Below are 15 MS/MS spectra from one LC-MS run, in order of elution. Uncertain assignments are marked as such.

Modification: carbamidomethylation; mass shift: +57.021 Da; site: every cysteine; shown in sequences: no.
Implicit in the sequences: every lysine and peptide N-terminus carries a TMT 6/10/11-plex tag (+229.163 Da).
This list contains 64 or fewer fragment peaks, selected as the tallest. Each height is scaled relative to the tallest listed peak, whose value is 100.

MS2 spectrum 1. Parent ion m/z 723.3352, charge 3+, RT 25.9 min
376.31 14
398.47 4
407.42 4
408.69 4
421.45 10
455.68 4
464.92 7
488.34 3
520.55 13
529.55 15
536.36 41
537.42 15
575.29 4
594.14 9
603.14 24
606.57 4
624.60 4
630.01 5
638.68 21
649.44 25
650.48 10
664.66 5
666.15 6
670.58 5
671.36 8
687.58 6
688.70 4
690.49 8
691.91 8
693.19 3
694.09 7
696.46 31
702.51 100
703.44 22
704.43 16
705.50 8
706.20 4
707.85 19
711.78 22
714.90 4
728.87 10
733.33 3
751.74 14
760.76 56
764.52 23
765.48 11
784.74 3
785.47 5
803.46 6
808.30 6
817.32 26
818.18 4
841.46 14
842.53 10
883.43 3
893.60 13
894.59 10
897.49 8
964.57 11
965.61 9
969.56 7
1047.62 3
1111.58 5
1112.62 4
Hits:
1. EETN[+0.9840]HSEM[+15.9949]AEDLCK (90%)
PTMs: deamidation on N4 and oxidation on M8 | Calculated monoisotopic mass: 2166.9815 Da | Explained intensity: 58% | Precursor neutral mass: 2166.984 Da
Peaks accounted for: 376.31 = y1, 536.36 = y2, 649.44 = y3, 764.52 = y4, 893.60 = y5, 964.57 = y6, 1111.58 = y7, 488.34 = b2, 841.46 = b5, 421.45 = b5(2+), 464.92 = b6(2+), 529.55 = b7(2+), 603.14 = b8(2+), 638.68 = b9(2+), 702.51 = b10(2+), 760.76 = b11(2+), 817.32 = b12(2+), 537.42 = y2+i, 650.48 = y3+i, 765.48 = y4+i, 842.53 = b5+i, 1112.62 = y7+i

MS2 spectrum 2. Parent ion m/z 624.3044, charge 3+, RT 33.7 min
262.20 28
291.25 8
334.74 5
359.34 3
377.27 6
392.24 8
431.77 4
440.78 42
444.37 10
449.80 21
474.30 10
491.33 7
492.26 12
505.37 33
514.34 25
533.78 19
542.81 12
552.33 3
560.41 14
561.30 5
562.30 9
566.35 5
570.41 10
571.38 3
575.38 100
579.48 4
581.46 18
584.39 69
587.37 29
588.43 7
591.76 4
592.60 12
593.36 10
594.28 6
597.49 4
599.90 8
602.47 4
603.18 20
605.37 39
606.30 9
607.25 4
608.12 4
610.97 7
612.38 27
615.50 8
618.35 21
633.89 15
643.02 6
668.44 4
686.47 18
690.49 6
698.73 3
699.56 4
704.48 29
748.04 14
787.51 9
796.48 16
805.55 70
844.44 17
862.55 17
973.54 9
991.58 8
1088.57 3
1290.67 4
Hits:
1. TLHSDDEGT[-18.0106]VLDDSR (65%)
2. TLHSDD[-18.0106]EGTVLDDSR (10%)
3. TLHSDDEGTVLD[-18.0106]DSR (5%)
The fragments leave the site open.
Precursor neutral mass: 1869.891 Da
Peaks accounted for, taking the likeliest candidate: 262.20 = y2, 377.27 = y3, 492.26 = y4, 605.37 = y5, 704.48 = y6, 787.51 = y7, 844.44 = y8, 973.54 = y9, 1088.57 = y10, 602.47 = y11(2+), 1290.67 = y12, 444.37 = b2, 581.46 = b3, 291.25 = b3(2+), 668.44 = b4, 334.74 = b4(2+), 392.24 = b5(2+), 449.80 = b6(2+), 542.81 = b8(2+), 584.39 = b9(2+), 633.89 = b10(2+), 690.49 = b11(2+), 748.04 = b12(2+), 805.55 = b13(2+), 474.30 = y4-H2O, 587.37 = y5-H2O, 686.47 = y6-H2O, 440.78 = b6-H2O(2+), 505.37 = b7-H2O(2+), 533.78 = b8-H2O(2+), 575.38 = b9-H2O(2+), 796.48 = b13-H2O(2+), 514.34 = b7(2+) or y14(3+), 618.35 = precursor-H2O(3+), 606.30 = y5+i

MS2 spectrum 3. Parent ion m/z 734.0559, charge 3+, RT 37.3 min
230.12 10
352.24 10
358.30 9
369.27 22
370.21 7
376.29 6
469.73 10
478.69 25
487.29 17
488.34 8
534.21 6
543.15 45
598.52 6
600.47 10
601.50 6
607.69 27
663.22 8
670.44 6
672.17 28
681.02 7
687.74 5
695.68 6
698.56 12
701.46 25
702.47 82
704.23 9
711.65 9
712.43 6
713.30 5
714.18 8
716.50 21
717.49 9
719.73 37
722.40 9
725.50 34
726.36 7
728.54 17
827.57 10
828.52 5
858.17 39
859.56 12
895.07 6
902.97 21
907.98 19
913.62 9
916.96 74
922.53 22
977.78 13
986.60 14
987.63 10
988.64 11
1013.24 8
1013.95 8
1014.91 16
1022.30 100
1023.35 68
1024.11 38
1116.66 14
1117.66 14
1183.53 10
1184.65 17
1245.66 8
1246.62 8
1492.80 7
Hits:
1. QELQ[+0.9840]EEEEQTKPPR (50%)
2. QELQEEEEQ[+0.9840]TKPPR (30%)
3. Q[+0.9840]ELQEEEEQTKPPR (5%)
The fragments leave the site open.
Precursor neutral mass: 2199.146 Da
Peaks accounted for, taking the likeliest candidate: 369.27 = y3, 827.57 = y5, 543.15 = y7(2+), 607.69 = y8(2+), 672.17 = y9(2+), 358.30 = b1, 487.29 = b2, 600.47 = b3, 1116.66 = b7, 1245.66 = b8, 687.74 = b9(2+), 916.96 = b11(2+), 1013.95 = b13(2+), 352.24 = y3-NH3, 598.52 = y8-H2O(2+), 701.46 = a4, 370.21 = y3+i, 828.52 = y5+i, 1246.62 = b8+i

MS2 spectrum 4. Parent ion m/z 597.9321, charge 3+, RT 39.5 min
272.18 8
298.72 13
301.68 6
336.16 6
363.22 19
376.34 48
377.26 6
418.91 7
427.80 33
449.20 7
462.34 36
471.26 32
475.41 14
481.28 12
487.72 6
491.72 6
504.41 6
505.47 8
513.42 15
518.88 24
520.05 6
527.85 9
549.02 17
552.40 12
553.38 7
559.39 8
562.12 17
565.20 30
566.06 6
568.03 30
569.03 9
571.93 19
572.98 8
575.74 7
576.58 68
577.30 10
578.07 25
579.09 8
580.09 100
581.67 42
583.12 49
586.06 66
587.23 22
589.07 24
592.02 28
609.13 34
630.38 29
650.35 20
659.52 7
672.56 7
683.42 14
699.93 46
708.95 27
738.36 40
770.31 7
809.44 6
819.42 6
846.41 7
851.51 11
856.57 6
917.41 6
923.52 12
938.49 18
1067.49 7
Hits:
1. NHDEESLECLCR[+0.9840] (65%)
Precursor neutral mass: 1790.774 Da
Peaks accounted for: 336.16 = y2, 449.20 = y3, 609.13 = y4, 738.36 = y5, 851.51 = y6, 938.49 = y7, 1067.49 = y8, 481.28 = b2, 298.72 = b3(2+), 363.22 = b4(2+), 427.80 = b5(2+), 471.26 = b6(2+), 527.85 = b7(2+), 672.56 = b9(2+), 923.52 = b6-H2O, 462.34 = b6-H2O(2+), 518.88 = b7-H2O(2+)

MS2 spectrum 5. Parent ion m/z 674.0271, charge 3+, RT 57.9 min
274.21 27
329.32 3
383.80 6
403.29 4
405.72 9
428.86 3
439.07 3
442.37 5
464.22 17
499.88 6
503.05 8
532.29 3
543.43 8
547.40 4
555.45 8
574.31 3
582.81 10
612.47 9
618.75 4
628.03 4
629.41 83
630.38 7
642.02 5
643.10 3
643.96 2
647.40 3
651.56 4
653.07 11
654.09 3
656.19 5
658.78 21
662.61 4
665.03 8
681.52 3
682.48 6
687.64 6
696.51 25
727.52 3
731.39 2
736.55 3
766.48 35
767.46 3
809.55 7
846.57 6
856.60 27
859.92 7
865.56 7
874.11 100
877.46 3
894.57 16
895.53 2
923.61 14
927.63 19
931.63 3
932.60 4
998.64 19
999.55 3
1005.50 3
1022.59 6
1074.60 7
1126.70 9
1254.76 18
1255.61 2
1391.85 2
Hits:
1. VILGS[+27.9949]EAAQQHPEEVR (90%)
PTMs: formylation on S5 | Calculated monoisotopic mass: 2019.0588 Da | Explained intensity: 75% | Precursor neutral mass: 2019.059 Da
Peaks accounted for: 274.21 = y2, 403.29 = y3, 532.29 = y4, 629.41 = y5, 766.48 = y6, 383.80 = y6(2+), 894.57 = y7, 1022.59 = y8, 547.40 = y9(2+), 582.81 = y10(2+), 647.40 = y11(2+), 846.57 = y15(2+), 329.32 = b1, 442.37 = b2, 555.45 = b3, 612.47 = b4, 727.52 = b5, 856.60 = b6, 927.63 = b7, 998.64 = b8, 499.88 = b8(2+), 1126.70 = b9, 1254.76 = b10, 628.03 = b10(2+), 1391.85 = b11, 696.51 = b11(2+), 809.55 = b13(2+), 874.11 = b14(2+), 923.61 = b15(2+), 877.46 = y7-NH3, 1005.50 = y8-NH3, 630.38 = y5+i, 767.46 = y6+i, 895.53 = y7+i, 999.55 = b8+i, 1255.61 = b10+i

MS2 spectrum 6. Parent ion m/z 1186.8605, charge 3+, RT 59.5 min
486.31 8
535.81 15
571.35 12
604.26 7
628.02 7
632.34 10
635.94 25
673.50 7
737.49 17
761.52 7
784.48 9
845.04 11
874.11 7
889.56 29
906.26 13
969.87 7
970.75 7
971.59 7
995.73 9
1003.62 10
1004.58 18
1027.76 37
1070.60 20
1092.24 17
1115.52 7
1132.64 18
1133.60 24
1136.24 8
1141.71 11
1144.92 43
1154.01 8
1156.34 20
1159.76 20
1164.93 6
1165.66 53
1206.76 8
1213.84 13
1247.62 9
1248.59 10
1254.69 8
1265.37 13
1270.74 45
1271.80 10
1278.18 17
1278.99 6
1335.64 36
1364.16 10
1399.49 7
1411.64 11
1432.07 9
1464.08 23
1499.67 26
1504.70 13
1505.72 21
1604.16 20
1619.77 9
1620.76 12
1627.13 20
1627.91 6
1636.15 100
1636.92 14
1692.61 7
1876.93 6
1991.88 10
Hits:
1. TAM[+15.9949]STPHVAEPAENEQDEQDEN[+0.9840]GAEASADLR (70%)
2. TAM[+15.9949]STPHVAEPAEN[+0.9840]EQDEQDENGAEASADLR (25%)
The fragments leave the site open.
Precursor neutral mass: 3557.560 Da
Peaks accounted for, taking the likeliest candidate: 632.34 = y6, 761.52 = y7, 889.56 = y9, 1004.58 = y10, 1133.60 = y11, 1248.59 = y12, 1505.72 = y14, 1620.76 = y15, 1991.88 = y18, 1144.92 = y21(2+), 1411.64 = y26(2+), 737.49 = b5, 971.59 = b7, 486.31 = b7(2+), 1070.60 = b8, 535.81 = b8(2+), 1141.71 = b9, 571.35 = b9(2+), 1270.74 = b10, 635.94 = b10(2+), 784.48 = b13(2+), 906.26 = b15(2+), 1027.76 = b17(2+), 1092.24 = b18(2+), 1156.34 = b19(2+), 1213.84 = b20(2+), 1278.18 = b21(2+), 1335.64 = b22(2+), 1364.16 = b23(2+), 1399.49 = b24(2+), 1464.08 = b25(2+), 1499.67 = b26(2+), 1636.15 = b29(2+), 1115.52 = y11-H2O, 1136.24 = y21-H2O(2+), 1271.80 = b10+i

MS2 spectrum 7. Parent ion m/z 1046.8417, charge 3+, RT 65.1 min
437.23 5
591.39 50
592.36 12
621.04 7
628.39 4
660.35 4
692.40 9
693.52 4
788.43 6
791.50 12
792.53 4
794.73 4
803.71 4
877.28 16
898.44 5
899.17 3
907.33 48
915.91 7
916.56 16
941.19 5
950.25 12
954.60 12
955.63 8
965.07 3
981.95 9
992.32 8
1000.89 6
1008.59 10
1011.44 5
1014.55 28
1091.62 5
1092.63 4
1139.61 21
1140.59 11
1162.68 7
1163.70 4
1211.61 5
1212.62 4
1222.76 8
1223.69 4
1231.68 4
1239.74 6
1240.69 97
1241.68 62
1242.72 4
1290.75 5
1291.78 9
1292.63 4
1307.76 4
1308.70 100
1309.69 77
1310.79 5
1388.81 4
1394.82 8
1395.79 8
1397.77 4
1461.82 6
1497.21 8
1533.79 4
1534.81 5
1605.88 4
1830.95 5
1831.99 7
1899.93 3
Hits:
1. QQAAYYGQTPGPGGPQPPPTQQGQQ[+0.9840]QAQ (25%)
2. QQAAYYGQTPGPGGPQPPPTQQGQ[+0.9840]QQAQ (20%)
3. QQAAYYGQTPGPGGPQPPPTQQGQQQ[+0.9840]AQ (20%)
4. QQAAYYGQTPGPGGPQPPPTQQGQQQAQ[+0.9840] (20%)
The fragments leave the site open.
Precursor neutral mass: 3137.503 Da
Peaks accounted for, taking the likeliest candidate: 660.35 = y6, 788.43 = y7, 916.56 = y8, 1211.61 = y11, 1308.70 = y12, 1533.79 = y14, 628.39 = b4, 791.50 = b5, 954.60 = b6, 1011.44 = b7, 1139.61 = b8, 1240.69 = b9, 1394.82 = b11, 1605.88 = b14, 803.71 = b14(2+), 1830.95 = b16, 898.44 = y8-H2O, 1290.75 = y12-H2O, 1222.76 = b9-H2O, 907.33 = b16-H2O(2+), 1291.78 = y12-NH3 or y25(2+), 792.53 = b5+i, 955.63 = b6+i, 1140.59 = b8+i, 1212.62 = y11+i, 1241.68 = b9+i, 1309.69 = y12+i, 1395.79 = b11+i, 1831.99 = b16+i

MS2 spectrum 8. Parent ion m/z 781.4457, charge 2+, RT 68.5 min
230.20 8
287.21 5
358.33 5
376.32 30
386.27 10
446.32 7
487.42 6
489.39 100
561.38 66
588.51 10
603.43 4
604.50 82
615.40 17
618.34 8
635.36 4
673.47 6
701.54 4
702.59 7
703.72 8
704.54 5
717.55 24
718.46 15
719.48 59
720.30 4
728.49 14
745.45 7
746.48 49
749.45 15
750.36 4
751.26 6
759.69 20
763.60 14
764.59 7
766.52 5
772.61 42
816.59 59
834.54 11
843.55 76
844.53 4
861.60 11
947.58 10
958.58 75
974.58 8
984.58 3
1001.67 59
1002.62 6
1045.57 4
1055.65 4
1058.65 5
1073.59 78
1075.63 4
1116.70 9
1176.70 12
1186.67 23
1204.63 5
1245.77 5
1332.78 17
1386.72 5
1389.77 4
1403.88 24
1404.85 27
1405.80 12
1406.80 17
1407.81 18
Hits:
1. GVTQIDN[+0.9840]DLK (99%)
PTMs: deamidation on N7 | Calculated monoisotopic mass: 1560.8765 Da | Explained intensity: 54% | Precursor neutral mass: 1560.877 Da
Peaks accounted for: 376.32 = y1, 489.39 = y2, 604.50 = y3, 719.48 = y4, 834.54 = y5, 947.58 = y6, 1075.63 = y7, 1176.70 = y8, 287.21 = b1, 386.27 = b2, 487.42 = b3, 615.40 = b4, 728.49 = b5, 843.55 = b6, 958.58 = b7, 1073.59 = b8, 1186.67 = b9, 701.54 = y4-H2O, 702.59 = y4-NH3, 1058.65 = y7-NH3, 1055.65 = b8-H2O, 1045.57 = a8, 772.61 = precursor-H2O(2+), 720.30 = y4+i, 844.53 = b6+i

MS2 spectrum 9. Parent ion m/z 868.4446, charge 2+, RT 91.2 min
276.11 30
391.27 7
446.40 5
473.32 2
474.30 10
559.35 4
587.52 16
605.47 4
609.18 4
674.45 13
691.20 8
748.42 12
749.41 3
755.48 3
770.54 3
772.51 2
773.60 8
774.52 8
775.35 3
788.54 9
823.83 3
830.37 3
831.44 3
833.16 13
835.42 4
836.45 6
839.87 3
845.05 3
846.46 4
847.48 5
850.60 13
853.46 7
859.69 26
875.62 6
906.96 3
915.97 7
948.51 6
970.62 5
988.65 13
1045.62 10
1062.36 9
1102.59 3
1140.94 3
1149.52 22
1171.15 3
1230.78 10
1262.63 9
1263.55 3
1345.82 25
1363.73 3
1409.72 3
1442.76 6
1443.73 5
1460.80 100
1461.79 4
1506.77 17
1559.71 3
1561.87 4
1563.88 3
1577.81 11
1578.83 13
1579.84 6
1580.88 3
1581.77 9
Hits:
1. PFLSNSLGGQDDTR (99%)
PTMs: only the fixed ones | Calculated monoisotopic mass: 1734.8740 Da | Explained intensity: 68% | Precursor neutral mass: 1734.875 Da
Peaks accounted for: 276.11 = y2, 391.27 = y3, 691.20 = y6, 748.42 = y7, 948.51 = y9, 1062.36 = y10, 1149.52 = y11, 1262.63 = y12, 1409.72 = y13, 474.30 = b2, 587.52 = b3, 674.45 = b4, 788.54 = b5, 875.62 = b6, 988.65 = b7, 1045.62 = b8, 1102.59 = b9, 1230.78 = b10, 1345.82 = b11, 1460.80 = b12, 1561.87 = b13, 770.54 = b5-H2O, 970.62 = b7-H2O, 1442.76 = b12-H2O, 446.40 = a2, 559.35 = a3, 847.48 = a6, 859.69 = precursor-H2O(2+), 749.41 = y7+i, 1263.55 = y12+i, 1461.79 = b12+i

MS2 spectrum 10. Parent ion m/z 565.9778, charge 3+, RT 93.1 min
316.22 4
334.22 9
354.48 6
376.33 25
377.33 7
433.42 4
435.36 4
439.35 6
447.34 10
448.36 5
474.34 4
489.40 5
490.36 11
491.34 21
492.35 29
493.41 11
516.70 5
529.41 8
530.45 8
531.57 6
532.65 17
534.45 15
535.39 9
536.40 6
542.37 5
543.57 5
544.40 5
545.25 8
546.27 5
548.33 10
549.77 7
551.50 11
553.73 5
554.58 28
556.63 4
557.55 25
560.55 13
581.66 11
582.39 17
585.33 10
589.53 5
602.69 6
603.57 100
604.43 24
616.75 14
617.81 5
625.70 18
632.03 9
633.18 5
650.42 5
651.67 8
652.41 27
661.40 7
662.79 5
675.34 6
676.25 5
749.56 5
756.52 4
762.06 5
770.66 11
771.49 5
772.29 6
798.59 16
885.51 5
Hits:
1. SGGGGSSSSGGGRVK with an M+1 precursor (45%)
2. SQSEMLNSVNK with an M+1 precursor (20%)
The fragments do not clearly separate these candidates.
Precursor neutral mass: 1694.912 Da (M+1 peak)
Peaks accounted for, taking the likeliest candidate: 376.33 = y1, 661.40 = y13(2+), 545.25 = b5, 447.34 = b9(2+), 532.65 = y9(2+) or b12(2+), 377.33 = y1+i

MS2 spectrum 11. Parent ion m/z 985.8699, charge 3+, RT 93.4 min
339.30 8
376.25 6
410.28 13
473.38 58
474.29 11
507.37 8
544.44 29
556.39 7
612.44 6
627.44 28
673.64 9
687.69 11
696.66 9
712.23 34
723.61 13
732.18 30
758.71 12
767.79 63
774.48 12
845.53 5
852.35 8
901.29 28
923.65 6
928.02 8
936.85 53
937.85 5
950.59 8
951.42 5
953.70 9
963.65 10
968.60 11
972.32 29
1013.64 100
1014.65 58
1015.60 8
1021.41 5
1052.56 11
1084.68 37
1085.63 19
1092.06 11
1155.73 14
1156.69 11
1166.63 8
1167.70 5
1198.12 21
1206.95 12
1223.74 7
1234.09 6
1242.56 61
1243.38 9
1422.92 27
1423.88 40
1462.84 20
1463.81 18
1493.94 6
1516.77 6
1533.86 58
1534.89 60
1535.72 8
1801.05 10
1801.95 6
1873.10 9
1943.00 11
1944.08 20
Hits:
1. PSAAAPQAENGPAAAPAVAAPAATEAPK (99%)
PTMs: only the fixed ones | Calculated monoisotopic mass: 2954.5867 Da | Explained intensity: 81% | Precursor neutral mass: 2954.588 Da
Peaks accounted for: 376.25 = y1, 473.38 = y2, 544.44 = y3, 673.64 = y4, 774.48 = y5, 845.53 = y6, 1013.64 = y8, 507.37 = y8(2+), 1084.68 = y9, 1155.73 = y10, 1422.92 = y13, 712.23 = y13(2+), 1493.94 = y14, 556.39 = b4, 627.44 = b5, 923.65 = b8, 1166.63 = b10, 1223.74 = b11, 612.44 = b11(2+), 696.66 = b13(2+), 1462.84 = b14, 732.18 = b14(2+), 1533.86 = b15, 767.79 = b15(2+), 1801.05 = b18, 901.29 = b18(2+), 936.85 = b19(2+), 1943.00 = b20, 972.32 = b20(2+), 1092.06 = b23(2+), 1206.95 = b25(2+), 1242.56 = b26(2+), 1516.77 = b15-NH3, 758.71 = b15-H2O(2+), 1052.56 = b9 or y21(2+), 474.29 = y2+i, 1014.65 = y8+i, 1085.63 = y9+i, 1156.69 = y10+i, 1167.70 = b10+i, 1463.81 = b14+i, 1534.89 = b15+i, 1801.95 = b18+i

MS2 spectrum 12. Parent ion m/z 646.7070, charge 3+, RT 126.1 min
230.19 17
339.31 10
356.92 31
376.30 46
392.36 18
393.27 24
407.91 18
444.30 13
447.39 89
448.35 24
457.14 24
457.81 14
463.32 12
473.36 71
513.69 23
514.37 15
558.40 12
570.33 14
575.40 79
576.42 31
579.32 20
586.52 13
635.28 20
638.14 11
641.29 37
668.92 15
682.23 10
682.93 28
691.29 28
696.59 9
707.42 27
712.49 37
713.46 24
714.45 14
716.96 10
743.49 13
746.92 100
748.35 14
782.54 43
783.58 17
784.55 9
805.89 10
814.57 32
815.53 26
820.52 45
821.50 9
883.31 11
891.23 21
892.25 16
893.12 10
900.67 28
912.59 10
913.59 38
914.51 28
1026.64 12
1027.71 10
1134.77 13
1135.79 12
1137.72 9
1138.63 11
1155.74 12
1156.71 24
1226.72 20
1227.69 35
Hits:
1. VDEAVAVLQ[+0.9840]AHQAK (95%)
PTMs: deamidation on Q9 | Calculated monoisotopic mass: 1937.0988 Da | Explained intensity: 39% | Precursor neutral mass: 1937.099 Da
Peaks accounted for: 376.30 = y1, 447.39 = y2, 575.40 = y3, 712.49 = y4, 356.92 = y4(2+), 392.36 = y5(2+), 912.59 = y6, 444.30 = b2, 743.49 = b5, 814.57 = b6, 913.59 = b7, 1026.64 = b8, 1155.74 = b9, 1226.72 = b10, 558.40 = y3-NH3, 1137.72 = b9-H2O, 513.69 = y7(2+) or b8(2+), 448.35 = y2+i, 576.42 = y3+i, 914.51 = b7+i, 1027.71 = b8+i

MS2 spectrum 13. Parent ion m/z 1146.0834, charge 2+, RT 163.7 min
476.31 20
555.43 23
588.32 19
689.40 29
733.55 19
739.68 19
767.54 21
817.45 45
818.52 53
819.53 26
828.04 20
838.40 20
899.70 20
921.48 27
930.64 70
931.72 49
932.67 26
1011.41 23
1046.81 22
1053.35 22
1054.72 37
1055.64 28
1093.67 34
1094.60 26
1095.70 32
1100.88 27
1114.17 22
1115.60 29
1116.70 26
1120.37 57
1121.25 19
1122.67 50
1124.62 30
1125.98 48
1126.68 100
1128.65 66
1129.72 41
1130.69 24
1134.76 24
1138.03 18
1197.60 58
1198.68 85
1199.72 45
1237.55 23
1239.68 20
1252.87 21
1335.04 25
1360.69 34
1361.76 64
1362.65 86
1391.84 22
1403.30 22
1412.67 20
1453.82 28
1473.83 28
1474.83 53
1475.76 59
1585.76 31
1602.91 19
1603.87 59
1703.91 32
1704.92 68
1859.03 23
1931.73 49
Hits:
1. MNLTQLYGSNTAGYIVCR with an M+1 precursor (85%)
PTMs: only the fixed ones | Calculated monoisotopic mass: 2289.1449 Da | Explained intensity: 24% | Precursor neutral mass: 2290.152 Da (M+1 peak)
Peaks accounted for: 767.54 = y6, 838.40 = y7, 1197.60 = y11, 1360.69 = y12, 1473.83 = y13, 588.32 = b3, 689.40 = b4, 817.45 = b5, 930.64 = b6, 1093.67 = b7, 1237.55 = b9, 921.48 = y8-H2O, 899.70 = y16-H2O(2+), 1122.67 = a8, 931.72 = b6+i, 1094.60 = b7+i

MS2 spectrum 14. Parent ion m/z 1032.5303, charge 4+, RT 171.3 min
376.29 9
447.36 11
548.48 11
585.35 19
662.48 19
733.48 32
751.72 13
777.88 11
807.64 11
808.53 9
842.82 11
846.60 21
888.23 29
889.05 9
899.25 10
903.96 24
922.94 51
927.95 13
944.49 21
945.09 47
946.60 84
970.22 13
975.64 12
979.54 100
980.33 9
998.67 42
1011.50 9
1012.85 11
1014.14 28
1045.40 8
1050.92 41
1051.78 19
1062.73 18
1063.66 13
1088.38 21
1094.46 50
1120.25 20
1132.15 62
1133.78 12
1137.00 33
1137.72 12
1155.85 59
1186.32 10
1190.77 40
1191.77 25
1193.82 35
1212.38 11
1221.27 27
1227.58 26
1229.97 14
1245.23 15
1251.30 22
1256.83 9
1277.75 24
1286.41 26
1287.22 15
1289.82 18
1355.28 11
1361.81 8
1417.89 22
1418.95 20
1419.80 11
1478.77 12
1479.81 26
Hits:
1. EAGQ[+0.9840]RPVEEFELCLPDGDVSIHGAVGASELANTAK with an M+1 precursor (60%)
2. EAGQRPVEEFELCLPDGDVSIHGAVGASELANTAK with an M+2 precursor (30%)
A deamidated peptide is hard to tell from a heavier isotope of the unmodified one.
Precursor neutral mass: 4126.092 Da (M+1 peak)
Peaks accounted for, taking the likeliest candidate: 376.29 = y1, 447.36 = y2, 548.48 = y3, 662.48 = y4, 733.48 = y5, 846.60 = y6, 975.64 = y7, 1062.73 = y8, 1133.78 = y9, 1190.77 = y10, 1289.82 = y11, 1417.89 = y13, 927.95 = y17(2+), 945.09 = b14(2+), 1137.00 = b18(2+), 1355.28 = b22(2+), 903.96 = b22(3+), 922.94 = b23(3+), 946.60 = b24(3+), 979.54 = b25(3+), 998.67 = b26(3+), 1094.46 = b29(3+), 1132.15 = b30(3+), 1155.85 = b31(3+), 1193.82 = b32(3+), 1221.27 = b20-H2O(2+), 1277.75 = b21-H2O(2+), 1063.66 = y8+i, 1191.77 = y10+i, 1418.95 = y13+i

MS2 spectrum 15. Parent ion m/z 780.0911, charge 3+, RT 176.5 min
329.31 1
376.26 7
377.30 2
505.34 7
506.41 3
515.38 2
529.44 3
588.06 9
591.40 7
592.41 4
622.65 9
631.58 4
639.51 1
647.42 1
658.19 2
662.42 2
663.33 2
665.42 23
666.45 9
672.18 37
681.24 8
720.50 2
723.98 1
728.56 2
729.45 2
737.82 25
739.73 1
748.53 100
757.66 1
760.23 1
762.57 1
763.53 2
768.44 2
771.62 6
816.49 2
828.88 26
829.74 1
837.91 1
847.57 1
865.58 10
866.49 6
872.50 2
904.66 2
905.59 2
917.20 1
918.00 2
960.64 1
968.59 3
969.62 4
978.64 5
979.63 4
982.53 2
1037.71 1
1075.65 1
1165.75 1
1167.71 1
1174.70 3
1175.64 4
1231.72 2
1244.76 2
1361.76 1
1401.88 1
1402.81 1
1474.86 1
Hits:
1. SLVEASS[+27.9949]SGVSVLSLCEK (15%)
2. SLVEASSS[+27.9949]GVSVLSLCEK (15%)
The fragments leave the site open.
Precursor neutral mass: 2337.251 Da
Peaks accounted for, taking the likeliest candidate: 376.26 = y1, 505.34 = y2, 665.42 = y3, 865.58 = y5, 978.64 = y6, 905.59 = y15(2+), 529.44 = b3, 1075.65 = b9, 1174.70 = b10, 588.06 = b10(2+), 631.58 = b11(2+), 681.24 = b12(2+), 737.82 = b13(2+), 622.65 = b11-H2O(2+), 672.18 = b12-H2O(2+), 728.56 = b13-H2O(2+), 828.88 = b15-H2O(2+) or b15-NH3(2+), 377.30 = y1+i, 506.41 = y2+i, 666.45 = y3+i, 866.49 = y5+i, 979.63 = y6+i

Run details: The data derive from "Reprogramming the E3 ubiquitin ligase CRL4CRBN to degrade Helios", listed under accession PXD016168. Species of origin: Homo sapiens. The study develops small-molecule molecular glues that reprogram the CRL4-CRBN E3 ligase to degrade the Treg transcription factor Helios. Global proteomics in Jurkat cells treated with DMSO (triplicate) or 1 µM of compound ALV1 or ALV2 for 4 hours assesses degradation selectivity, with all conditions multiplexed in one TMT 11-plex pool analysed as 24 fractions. Experimental condition: run type: fraction series; strain: Jurkat; material: cells; health: T-cell acute lymphoblastic leukemia cell line; time: 4 hours; tmt channels: vehicle (DMSO) x3, ALV1 1 µM, ALV2 1 µM; fraction: 21. Enzymatic digestion was performed using trypsin. The spectra come from Orbitrap Fusion Lumos, and fragmentation was by CID. Expect fragment mass errors of up to 0.5 m/z.